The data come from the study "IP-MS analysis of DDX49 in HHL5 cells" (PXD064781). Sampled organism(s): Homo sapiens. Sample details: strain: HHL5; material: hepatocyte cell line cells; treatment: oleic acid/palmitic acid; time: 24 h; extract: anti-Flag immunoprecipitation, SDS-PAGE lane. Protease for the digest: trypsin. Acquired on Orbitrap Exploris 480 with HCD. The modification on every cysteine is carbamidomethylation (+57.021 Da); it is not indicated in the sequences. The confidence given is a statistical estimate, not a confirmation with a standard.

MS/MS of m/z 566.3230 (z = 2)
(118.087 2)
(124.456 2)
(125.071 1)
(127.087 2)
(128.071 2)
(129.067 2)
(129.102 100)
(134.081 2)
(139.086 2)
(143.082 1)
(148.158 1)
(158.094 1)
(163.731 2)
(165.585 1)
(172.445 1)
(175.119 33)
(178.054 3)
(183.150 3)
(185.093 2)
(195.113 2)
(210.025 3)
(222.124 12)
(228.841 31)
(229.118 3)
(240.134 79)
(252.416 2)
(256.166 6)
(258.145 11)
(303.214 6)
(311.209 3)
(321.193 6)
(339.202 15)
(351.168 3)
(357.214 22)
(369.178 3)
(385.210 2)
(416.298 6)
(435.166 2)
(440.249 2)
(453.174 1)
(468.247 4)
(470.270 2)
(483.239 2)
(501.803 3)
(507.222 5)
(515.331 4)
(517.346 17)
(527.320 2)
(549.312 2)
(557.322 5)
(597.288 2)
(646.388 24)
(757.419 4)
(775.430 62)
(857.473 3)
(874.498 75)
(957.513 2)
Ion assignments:
175.119: y1
303.214: y2
416.298: y3
517.346: y4
646.388: y5
775.430: y6
874.498: y7
501.803: y8++
258.145: b2
357.214: b3
158.094: y1-NH3
757.419: y6-H2O
857.473: y7-NH3
240.134: b2-H2O
339.202: b3-H2O
468.247: b4-H2O
597.288: b5-H2O
557.322: prec-H2O++
229.118: internal VE
Peptide: EKVEETLKR (prob. 99%)
Chemical formula: C48H86N14O17
Matched intensity: 62%
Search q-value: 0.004
Protein: Probable ATP-dependent RNA helicase DDX49 (DDX49, Q9Y6V7)
Protein positions: 445-453
Organism: Homo sapiens
Observed mass: 1130.631 Da